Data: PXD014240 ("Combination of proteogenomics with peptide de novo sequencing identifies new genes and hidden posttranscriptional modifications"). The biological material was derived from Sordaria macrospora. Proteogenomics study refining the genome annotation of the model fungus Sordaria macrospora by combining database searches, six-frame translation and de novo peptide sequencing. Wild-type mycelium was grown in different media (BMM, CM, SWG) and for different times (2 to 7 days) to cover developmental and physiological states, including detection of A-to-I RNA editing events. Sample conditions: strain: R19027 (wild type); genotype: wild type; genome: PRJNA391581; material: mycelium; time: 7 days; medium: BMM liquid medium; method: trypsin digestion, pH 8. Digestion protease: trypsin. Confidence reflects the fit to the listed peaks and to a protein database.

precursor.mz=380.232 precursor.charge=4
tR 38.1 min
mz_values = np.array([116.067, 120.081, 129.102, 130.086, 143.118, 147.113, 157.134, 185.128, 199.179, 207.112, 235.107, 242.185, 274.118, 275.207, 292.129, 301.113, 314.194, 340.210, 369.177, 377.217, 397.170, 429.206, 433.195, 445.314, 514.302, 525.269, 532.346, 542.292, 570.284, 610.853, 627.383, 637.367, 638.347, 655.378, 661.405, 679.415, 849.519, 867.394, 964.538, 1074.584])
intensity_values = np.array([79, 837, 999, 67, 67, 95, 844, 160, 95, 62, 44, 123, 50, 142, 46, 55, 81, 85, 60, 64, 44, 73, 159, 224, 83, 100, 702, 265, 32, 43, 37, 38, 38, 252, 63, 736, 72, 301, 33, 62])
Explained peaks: 147.113 -> y1 +K, 275.207 -> y2 +K, 445.314 -> y4 +GL, 532.346 -> y5 +S, 679.415 -> y6 +F, 340.210 -> y6^2, 849.519 -> y8 +GI, 964.538 -> y9 +D, 610.853 -> y11^2 +KQ, 185.128 -> b2 +AL, 129.102 -> y1-H2O, 130.086 -> y1-NH3, 661.405 -> y6-H2O, 1074.584 -> y10-H2O, 157.134 -> a2, 207.112 -> int FS-CO, 235.107 -> int FS, 242.185 -> int LK, 274.118 -> int FSG-H2O, 292.129 -> int FSG, 301.113 -> int QDG, 429.206 -> int KQDG, 120.081 -> imm. F
Putative IDs:
* ALLKQDGIFSGLKK | near certain
Modifications: none
Calculated mass: 1516.8977 Da
Matched intensity: 76%
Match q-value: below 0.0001
From protein: Uncharacterized protein (SMACR_03826, A0A8S8ZLJ8)
Protein positions: 170-183
Organism: Sordaria macrospora
Order not fixed by the main ion series: A1-L2, K4-Q5, G7-I8, G11-L12